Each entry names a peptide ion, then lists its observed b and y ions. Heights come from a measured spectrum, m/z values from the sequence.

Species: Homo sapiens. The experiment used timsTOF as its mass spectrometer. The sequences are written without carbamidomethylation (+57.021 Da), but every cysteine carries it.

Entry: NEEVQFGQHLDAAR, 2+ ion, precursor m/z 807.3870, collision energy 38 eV
(246.156) 788 <y2>
(373.135) 806 <b3>
(432.220) 422 <y4>
(472.204) 697 <b4>
(545.304) 678 <y5>
(600.262) 495 <b5>
(682.363) 247 <y6>
(747.331) 999 <b6>
(867.443) 980 <y8>
(1014.512) 385 <y9>
(1142.570) 953 <y10>
(1241.639) 348 <y11>
(1297.581) 861 <b11>

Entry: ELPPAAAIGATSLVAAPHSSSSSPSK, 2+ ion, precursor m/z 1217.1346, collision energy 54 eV
(331.198) 739 <y3>
(437.239) 673 <b4>
(579.314) 999 <b6>
(650.351) 619 <b7>
(763.435) 630 <b8>
(891.493) 652 <b10>
(1000.469) 500 <y10>
(1071.506) 793 <y11>
(1142.544) 445 <y12>
(1241.612) 521 <y13>
(1441.728) 423 <y15>

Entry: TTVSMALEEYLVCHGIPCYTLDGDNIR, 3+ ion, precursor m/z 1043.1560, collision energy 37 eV
(288.203) 379 <y2>
(389.203) 420 <b4>
(402.246) 601 <y3>
(520.244) 420 <b5>
(574.294) 503 <y5>
(591.281) 329 <b6>
(662.304) 919 <y11(2+)>
(689.321) 140 <y6>
(704.365) 303 <b7>
(802.405) 193 <y7>
(817.881) 250 <b14(2+)>
(833.407) 132 <b8>
(846.392) 515 <b15(2+)>
(895.901) 182 <y15(2+)>
(902.934) 999 <b16(2+)>
(903.453) 235 <y8>
(945.435) 379 <y16(2+)>
(951.460) 299 <b17(2+)>
(962.450) 136 <b9>
(1031.476) 235 <b18(2+)>
(1066.516) 151 <y9>
(1083.509) 250 <y18(2+)>
(1125.513) 254 <b10>
(1148.030) 246 <y19(2+)>
(1212.552) 254 <y20(2+)>
(1226.547) 185 <y10>
(1238.597) 254 <b11>
(1269.094) 174 <y21(2+)>
(1304.612) 409 <y22(2+)>
(1306.098) 276 <b23(2+)>
(1323.600) 174 <y11>
(1370.132) 163 <y23(2+)>
(1413.648) 386 <y24(2+)>
(1436.684) 140 <y12>
(1463.183) 254 <y25(2+)>
(1513.706) 95 <y26(2+)>
(1691.777) 117 <b15>

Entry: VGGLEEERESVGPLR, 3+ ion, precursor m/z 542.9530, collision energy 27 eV
(586.307) 456 <y10(2+)>
(650.828) 999 <y11(2+)>
(735.881) 418 <y13(2+)>
(764.392) 706 <y14(2+)>
(1413.733) 206 <y12>